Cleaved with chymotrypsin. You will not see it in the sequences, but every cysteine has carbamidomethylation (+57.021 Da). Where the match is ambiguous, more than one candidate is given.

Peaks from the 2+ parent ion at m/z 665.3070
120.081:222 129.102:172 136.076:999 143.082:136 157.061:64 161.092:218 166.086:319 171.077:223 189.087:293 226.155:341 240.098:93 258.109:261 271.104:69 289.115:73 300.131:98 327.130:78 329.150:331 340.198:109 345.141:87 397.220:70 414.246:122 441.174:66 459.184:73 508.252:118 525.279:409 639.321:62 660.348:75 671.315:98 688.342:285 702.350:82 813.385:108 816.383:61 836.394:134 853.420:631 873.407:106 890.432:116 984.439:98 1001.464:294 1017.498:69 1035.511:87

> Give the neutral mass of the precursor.
A neutral mass of 1328.599 Da follows from (m/z − 1.00728) × 2.

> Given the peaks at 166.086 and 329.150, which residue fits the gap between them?
The gap comes to 163.064. The residue that fits is tyrosine (Y), residue mass 163.063.

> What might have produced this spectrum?
STSSNPKNGQYF (almost certain, 99%)

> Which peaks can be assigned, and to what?
immonium F = 120.081, immonium Y = 136.076, a(2) = 161.092, y(1) = 166.086, b(2)-H2O = 171.077, b(2) = 189.087, PK internal = 226.155, b(3)-H2O = 258.109, SSN-H2O internal = 271.104, SSN internal = 289.115, NGQ internal = 300.131, y(2) = 329.150, NPK internal = 340.198, b(4)-H2O = 345.141, PKNG internal = 397.220, b(5)-H2O = 459.184, PKNGQ internal = 525.279, PKNGQY internal = 688.342, b(8) = 816.383, y(7)-NH3 = 836.394, y(7) = 853.420, b(9) = 873.407, b(10)-NH3 = 984.439, b(10) = 1001.464